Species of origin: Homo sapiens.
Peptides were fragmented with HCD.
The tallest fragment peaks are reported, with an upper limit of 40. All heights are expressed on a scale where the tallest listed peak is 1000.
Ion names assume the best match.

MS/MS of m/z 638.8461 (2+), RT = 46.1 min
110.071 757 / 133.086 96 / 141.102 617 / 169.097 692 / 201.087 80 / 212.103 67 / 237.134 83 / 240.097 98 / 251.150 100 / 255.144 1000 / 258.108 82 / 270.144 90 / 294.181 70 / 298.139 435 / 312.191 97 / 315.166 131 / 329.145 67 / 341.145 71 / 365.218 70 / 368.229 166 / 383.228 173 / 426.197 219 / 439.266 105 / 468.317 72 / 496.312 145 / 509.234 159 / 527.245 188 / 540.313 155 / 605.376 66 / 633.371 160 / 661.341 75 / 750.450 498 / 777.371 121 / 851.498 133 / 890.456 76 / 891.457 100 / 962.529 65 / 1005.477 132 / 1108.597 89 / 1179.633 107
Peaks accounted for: 110.07 (imm(H)), 141.10 (a2), 169.10 (b2), 201.09 (int. AE), 237.13 (y2-H2O), 240.10 (int. EQ-H2O), 251.15 (int. LH), 255.14 (y2), 258.11 (int. EQ), 270.14 (a3), 294.18 (int. TPL-H2O), 298.14 (b3), 312.19 (int. TPL), 329.15 (int. AEQ), 368.23 (y3), 383.23 (int. PLTA), 426.20 (b4), 439.27 (y4), 496.31 (int. PLTAL), 509.23 (b5-H2O), 527.25 (b5), 540.31 (y5), 633.37 (int. PLTALH), 750.45 (y7), 851.50 (y8), 891.46 (b9-H2O), 962.53 (y9-NH3), 1108.60 (y10), 1179.63 (y11)
Possible peptides:
* PAEQTPLTALHV: 99%
PTMs: none; Formula: C57H93N15O18; Intensity explained: 87%; Taxon: Homo sapiens; Observed mass: 1275.678 Da